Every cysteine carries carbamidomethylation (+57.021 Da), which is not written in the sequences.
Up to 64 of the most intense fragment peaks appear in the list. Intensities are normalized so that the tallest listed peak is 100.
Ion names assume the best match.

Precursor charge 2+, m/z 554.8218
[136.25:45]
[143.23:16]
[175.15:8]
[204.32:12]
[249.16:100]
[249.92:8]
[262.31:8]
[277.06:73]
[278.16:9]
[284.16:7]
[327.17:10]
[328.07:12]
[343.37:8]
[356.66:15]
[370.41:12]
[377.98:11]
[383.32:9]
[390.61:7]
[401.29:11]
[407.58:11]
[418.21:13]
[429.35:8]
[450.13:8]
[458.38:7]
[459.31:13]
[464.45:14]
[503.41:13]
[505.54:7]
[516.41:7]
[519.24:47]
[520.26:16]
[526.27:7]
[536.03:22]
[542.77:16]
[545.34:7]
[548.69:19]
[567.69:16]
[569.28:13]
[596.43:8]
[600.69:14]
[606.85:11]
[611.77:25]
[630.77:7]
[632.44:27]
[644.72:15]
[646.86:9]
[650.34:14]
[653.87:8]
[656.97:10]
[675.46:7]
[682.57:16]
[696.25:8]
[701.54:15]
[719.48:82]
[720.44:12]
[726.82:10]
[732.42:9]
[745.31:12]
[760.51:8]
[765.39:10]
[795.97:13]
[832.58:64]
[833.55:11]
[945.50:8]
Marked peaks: 175.15 is y(1) +R | 262.31 is y(2) +S | 418.21 is y(4) +GV | 519.24 is y(5) +T | 632.44 is y(6) +L | 719.48 is y(7) +S | 832.58 is y(8) +I | 945.50 is y(9) +L | 277.06 is b(2) +YL | 401.29 is y(4)-NH3 | 459.31 is b(4)-H2O | 249.16 is a(2) | 520.26 is y(5) isotope | 720.44 is y(7) isotope | 833.55 is y(8) isotope
Call: YLISLTGVSR
Estimated confidence: 99%
Modified residues: none
Chemical formula: C50H85N13O15
Monoisotopic mass: 1107.6288 Da
Precursor error: +0.2 ppm
Share of listed intensity explained: 46%
Bond coverage: 8 of 9
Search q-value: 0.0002
Taxon: Methylorubrum extorquens
Observed mass: 1107.629 Da

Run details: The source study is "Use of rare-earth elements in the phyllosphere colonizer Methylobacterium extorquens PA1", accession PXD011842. The origin of the sample is Methylorubrum extorquens PA1. Sample details: strain: PA1; material: bacterial cells; setting: in planta (Arabidopsis thaliana phyllosphere). Protein digestion was performed with trypsin. Instrument: Orbitrap Fusion; fragmentation: HCD. MS2 resolution: low (0.5 m/z tolerance).